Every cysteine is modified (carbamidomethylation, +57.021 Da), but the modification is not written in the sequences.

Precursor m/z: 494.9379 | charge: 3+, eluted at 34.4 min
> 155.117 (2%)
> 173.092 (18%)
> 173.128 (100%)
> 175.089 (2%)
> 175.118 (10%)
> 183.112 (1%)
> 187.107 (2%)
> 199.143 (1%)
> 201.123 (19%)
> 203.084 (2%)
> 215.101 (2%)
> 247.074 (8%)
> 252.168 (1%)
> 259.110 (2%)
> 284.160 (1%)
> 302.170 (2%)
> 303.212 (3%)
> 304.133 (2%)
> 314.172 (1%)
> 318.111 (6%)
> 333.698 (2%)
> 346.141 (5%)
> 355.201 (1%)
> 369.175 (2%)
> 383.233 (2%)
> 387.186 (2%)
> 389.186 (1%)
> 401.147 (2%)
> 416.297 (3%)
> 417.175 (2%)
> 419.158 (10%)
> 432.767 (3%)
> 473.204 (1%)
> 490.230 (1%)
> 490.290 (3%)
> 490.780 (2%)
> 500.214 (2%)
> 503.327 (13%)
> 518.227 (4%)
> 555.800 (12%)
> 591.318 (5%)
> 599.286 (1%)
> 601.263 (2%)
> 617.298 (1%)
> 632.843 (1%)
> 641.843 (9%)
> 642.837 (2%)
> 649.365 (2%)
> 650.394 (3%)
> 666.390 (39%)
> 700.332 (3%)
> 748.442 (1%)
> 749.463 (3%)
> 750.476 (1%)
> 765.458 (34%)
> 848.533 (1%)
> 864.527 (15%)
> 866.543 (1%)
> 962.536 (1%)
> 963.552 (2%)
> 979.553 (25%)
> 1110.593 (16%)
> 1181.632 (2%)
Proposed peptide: TVTAMDVVYSLKR
Assignment confidence: almost certain
Competing matches: none
Formula: C65H111N17O20S; Calculated monoisotopic mass: 1481.7912 Da; Precursor error: +0.5 ppm; Source protein: Histone H4 (LOC104241110, A0A1U7XTQ5); Protein positions: 81-93; Residues whose order the peaks leave open: T1-V2
Marked peaks: 173.092 -> internal TA, 173.128 -> a(2), 175.089 -> internal AM-CO, 175.118 -> y(1), 183.112 -> b(2)-H2O, 187.107 -> internal DV-CO, 199.143 -> internal VV, 201.123 -> b(2), 203.084 -> internal AM, 215.101 -> internal DV, 247.074 -> internal MD, 252.168 -> y(4)^2, 284.160 -> b(3)-H2O, 302.170 -> b(3), 303.212 -> y(2), 304.133 -> internal TAM, 314.172 -> internal DVV, 318.111 -> internal AMD, 333.698 -> y(5)^2, 346.141 -> internal MDV, 383.233 -> y(6)^2, 416.297 -> y(3), 417.175 -> internal AMDV, 419.158 -> internal TAMD, 432.767 -> y(7)^2, 503.327 -> y(4), 555.800 -> y(9)^2, 591.318 -> y(10)^2, 601.263 -> b(6)-H2O, 632.843 -> y(11)-H2O^2, 641.843 -> y(11)^2, 649.365 -> y(5)-NH3, 666.390 -> y(5), 700.332 -> b(7)-H2O, 765.458 -> y(6), 864.527 -> y(7), 962.536 -> y(8)-NH3, 979.553 -> y(8), 1110.593 -> y(9), 1181.632 -> y(10)

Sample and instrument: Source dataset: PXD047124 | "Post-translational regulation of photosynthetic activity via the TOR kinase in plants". Taxon: Nicotiana benthamiana. Recorded for this sample: material: leaf; treatment: AZD-8055 (TOR inhibitor); dose: 10 µM. Protease used: trypsin. Instrument: Q Exactive; fragmentation: HCD.